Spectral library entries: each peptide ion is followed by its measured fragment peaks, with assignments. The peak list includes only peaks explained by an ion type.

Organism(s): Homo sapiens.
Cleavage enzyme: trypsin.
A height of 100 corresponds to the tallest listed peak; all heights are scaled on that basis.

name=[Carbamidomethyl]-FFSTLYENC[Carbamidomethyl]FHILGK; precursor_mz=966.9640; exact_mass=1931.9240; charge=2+
m/z 317.2175 intensité 61 [y3]
m/z 324.1699 intensité 100 [a2]
m/z 352.1657 intensité 44 [b2]
m/z 378.1998 intensité 10 [internal-TLY]
m/z 430.2995 intensité 41 [y4]
m/z 439.1978 intensité 36 [b3]
m/z 522.2301 intensité 63 [b4-H2O]
m/z 540.2418 intensité 18 [b4]
m/z 567.3680 intensité 14 [y5]
m/z 635.3132 intensité 60 [b5-H2O]
m/z 714.4327 intensité 10 [y6]
m/z 864.9313 intensité 13 [y14^2+]
m/z 874.4596 intensité 17 [y7]
m/z 958.4609 intensité 22 [prec-NH3^2+]
m/z 1117.5491 intensité 49 [y9]
m/z 1202.4937 intensité 9 [b9-NH3]
m/z 1280.5969 intensité 49 [y10]
m/z 1581.7864 intensité 17 [y13]
m/z 1616.7377 intensité 10 [b12]
$$$$
Est. probability: 90%